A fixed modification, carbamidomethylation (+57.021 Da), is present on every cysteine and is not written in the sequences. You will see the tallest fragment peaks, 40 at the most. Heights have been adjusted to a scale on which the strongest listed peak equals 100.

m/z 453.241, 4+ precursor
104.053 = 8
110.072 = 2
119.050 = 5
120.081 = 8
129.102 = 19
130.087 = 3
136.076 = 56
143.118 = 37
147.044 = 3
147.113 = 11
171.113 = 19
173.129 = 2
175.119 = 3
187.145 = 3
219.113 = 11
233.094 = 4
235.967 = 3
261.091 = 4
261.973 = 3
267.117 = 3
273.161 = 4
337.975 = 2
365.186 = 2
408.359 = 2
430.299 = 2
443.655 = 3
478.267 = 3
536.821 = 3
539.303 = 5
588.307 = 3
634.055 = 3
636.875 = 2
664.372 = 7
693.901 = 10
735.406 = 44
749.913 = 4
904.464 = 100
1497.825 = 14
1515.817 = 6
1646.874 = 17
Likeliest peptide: YMENSLKEQEKLGIK (confident, 99%)
Mods: none
Molecular formula: C79H132N20O26S
Matched intensity: 35%
Source protein: FKBP-type peptidyl-prolyl cis-trans isomerase FkpA (fkpA, P65765)
Residues: 59-73
Organism: Escherichia coli
Residues the ladder does not order: S5-L6, K7-K11, L12-I14
Matched peaks:
104.053 = 8 = imm M
110.072 = 2 = ?
119.050 = 5 = ?
120.081 = 8 = ?
129.102 = 19 = y1-H2O
130.087 = 3 = y1-NH3
136.076 = 56 = imm Y
143.118 = 37 = ?
147.044 = 3 = ?
147.113 = 11 = y1
171.113 = 19 = ?
173.129 = 2 = ?
175.119 = 3 = ?
187.145 = 3 = ?
219.113 = 11 = ?
233.094 = 4 = ?
235.967 = 3 = ?
261.091 = 4 = ?
261.973 = 3 = ?
267.117 = 3 = a2
273.161 = 4 = ?
337.975 = 2 = ?
365.186 = 2 = ?
408.359 = 2 = ?
430.299 = 2 = y4
443.655 = 3 = ?
478.267 = 3 = ?
536.821 = 3 = y9++
539.303 = 5 = ?
588.307 = 3 = ?
634.055 = 3 = ?
636.875 = 2 = y11++
664.372 = 7 = ?
693.901 = 10 = y12++
735.406 = 44 = ?
749.913 = 4 = y13-NH3++
904.464 = 100 = ?
1497.825 = 14 = y13-H2O
1515.817 = 6 = y13
1646.874 = 17 = y14

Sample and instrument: The biological material was derived from Escherichia coli. Minicells purified and lysed; anti-GFP pull-down of MS2-GFP-bound mRNA-protein complexes; on-bead trypsin digestion, C18 stage tips; nano-UPLC (Easy-nLC1000) 240-min gradient on Q Exactive Plus, HCD; MaxQuant/Perseus analysis. Sample details: strain: chi1488 (minicell-producing); material: minicells (cell poles); extract: anti-GFP pull-down of MS2-GFP-bound RNA, on-bead tryptic digest. Protease: trypsin. Run on Q Exactive Plus. Processing: isotope clusters collapsed and converted to charge 1; other peaks left as measured.